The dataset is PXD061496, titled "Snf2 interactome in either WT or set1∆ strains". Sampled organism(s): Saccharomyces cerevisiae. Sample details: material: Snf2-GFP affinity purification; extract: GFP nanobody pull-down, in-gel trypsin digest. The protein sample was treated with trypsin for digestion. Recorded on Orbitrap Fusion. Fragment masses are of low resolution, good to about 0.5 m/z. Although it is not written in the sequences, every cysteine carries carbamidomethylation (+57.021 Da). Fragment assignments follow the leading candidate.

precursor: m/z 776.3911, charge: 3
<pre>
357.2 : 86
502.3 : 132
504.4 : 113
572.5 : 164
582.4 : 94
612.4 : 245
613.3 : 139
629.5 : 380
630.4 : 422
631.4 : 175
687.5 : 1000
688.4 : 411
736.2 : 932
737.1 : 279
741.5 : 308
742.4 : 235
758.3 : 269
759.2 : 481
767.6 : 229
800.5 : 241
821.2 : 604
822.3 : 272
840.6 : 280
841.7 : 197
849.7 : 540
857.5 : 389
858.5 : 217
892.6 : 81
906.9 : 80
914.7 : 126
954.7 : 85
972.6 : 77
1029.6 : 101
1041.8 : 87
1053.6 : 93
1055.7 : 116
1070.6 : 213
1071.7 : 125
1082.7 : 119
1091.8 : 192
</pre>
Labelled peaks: 687.5 y6, 736.2 y13(2+), 821.2 b15(2+), 849.7 y15(2+) or b16(2+), 630.4 y5 or b6, 688.4 y6 M+1, 857.5 b8, 629.5 y11(2+), 840.6 b16-18(2+) or y15-18(2+), 612.4 b6-18 or y5-18, 800.5 y7, 858.5 b8 M+1, 1070.6 b10, 572.5 y10(2+), 502.3 y4, 914.7 y8, 1071.7 b10 M+1, 1029.6 y9, 1053.6 b10-17, 1041.8 b19(2+)
Peptide candidates:
- SLNSN[Deamidated]ININVNNN[Deamidated]NIGQQQVK (15%)
- SLN[Deamidated]SNININVNNN[Deamidated]NIGQQQVK (15%)
- SLNSNIN[Deamidated]INVNNN[Deamidated]NIGQQQVK (10%)
- SLN[Deamidated]SN[Deamidated]ININVNNNNIGQQQVK (5%)
The doubt is over which residue is modified.
Measured neutral mass: 2326.151 Da